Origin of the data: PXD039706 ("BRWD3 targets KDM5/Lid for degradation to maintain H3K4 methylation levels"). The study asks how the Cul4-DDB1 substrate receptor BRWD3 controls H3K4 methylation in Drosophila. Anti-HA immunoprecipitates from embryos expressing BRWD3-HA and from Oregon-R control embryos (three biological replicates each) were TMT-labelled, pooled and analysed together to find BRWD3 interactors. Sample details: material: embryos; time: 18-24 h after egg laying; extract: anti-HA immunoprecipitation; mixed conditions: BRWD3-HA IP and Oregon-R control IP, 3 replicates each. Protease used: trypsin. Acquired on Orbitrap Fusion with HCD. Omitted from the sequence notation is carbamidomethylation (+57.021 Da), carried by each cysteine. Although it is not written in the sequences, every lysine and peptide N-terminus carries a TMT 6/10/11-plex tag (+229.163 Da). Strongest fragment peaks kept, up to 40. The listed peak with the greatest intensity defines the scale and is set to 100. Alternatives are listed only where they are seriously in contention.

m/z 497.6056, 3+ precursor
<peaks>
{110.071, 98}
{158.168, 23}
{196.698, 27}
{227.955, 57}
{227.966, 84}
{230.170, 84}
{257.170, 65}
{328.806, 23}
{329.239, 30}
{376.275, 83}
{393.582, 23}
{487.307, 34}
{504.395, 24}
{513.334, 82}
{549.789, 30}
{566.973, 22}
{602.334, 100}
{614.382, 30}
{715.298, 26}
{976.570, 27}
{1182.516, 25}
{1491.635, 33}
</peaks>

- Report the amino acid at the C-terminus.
  Lysine (K).

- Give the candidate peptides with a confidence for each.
  VTGDM[Oxidation]QTHK
Certainty: 99%

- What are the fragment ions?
  110.071 (H immonium), 230.170 (cleaved tag), 257.170 (y2^2+), 329.239 (b1), 376.275 (y1), 487.307 (b3), 513.334 (y2), 602.334 (b4), 614.382 (y3)

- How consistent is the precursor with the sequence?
  Compared with the calculated m/z (497.6061), the error amounts to -1.0 ppm.

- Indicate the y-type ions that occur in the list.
  y1, y2 and y3.

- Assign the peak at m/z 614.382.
  That peak, m/z 614.382, is y3: the last 3 residues (THK), charge 1+.